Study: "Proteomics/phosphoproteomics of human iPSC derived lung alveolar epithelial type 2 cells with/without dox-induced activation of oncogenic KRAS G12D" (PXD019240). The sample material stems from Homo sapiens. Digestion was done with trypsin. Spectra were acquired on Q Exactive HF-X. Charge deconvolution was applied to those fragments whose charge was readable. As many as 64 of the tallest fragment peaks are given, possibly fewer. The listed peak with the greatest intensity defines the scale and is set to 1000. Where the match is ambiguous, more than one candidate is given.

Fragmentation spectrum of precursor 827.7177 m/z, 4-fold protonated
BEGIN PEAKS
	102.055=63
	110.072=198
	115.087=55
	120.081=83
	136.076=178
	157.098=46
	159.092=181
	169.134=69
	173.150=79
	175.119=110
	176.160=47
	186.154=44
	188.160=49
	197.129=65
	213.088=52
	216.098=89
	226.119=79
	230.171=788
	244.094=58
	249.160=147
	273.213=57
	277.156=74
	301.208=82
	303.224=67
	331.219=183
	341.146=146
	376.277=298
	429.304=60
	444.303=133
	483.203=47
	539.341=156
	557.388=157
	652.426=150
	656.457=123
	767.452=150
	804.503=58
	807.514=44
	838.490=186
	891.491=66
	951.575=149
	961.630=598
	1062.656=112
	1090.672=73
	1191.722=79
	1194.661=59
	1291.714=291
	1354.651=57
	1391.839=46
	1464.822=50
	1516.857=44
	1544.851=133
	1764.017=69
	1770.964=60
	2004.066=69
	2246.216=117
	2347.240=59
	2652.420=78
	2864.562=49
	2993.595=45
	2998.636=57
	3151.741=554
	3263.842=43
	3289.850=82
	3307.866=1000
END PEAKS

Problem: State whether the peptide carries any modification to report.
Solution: Yes, namely a TMT 6/10/11-plex tag on the N-terminus, carbamidomethylation on C10, a TMT 6/10/11-plex tag on K21 and a TMT 6/10/11-plex tag on K22.

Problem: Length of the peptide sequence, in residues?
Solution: 22 residues long.

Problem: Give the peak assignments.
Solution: y1 at 376.28, y4 at 961.63, y5 at 1090.67, y6 at 1191.72, y8 at 1391.84, y11 at 1764.02, y15 at 2246.22, y18 at 2652.42, y20 at 2864.56, b1 at 331.22, b2 at 444.30, b3 at 557.39, b4 at 656.46, b7 at 1062.66, b11 at 1544.85, b15 at 2004.07, b18 at 2347.24, a1 at 303.22, a11 at 1516.86, precursor at 3307.87, internal PPC(+57.02)Q at 483.20, imm. E at 102.06, imm. F at 120.08, imm. Y at 136.08, whole tag at 230.17

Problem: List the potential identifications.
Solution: (+229.16)-TILVYSRPPC(+57.02)QPQFSLTEPMK(+229.16)K(+229.16), secure, 99%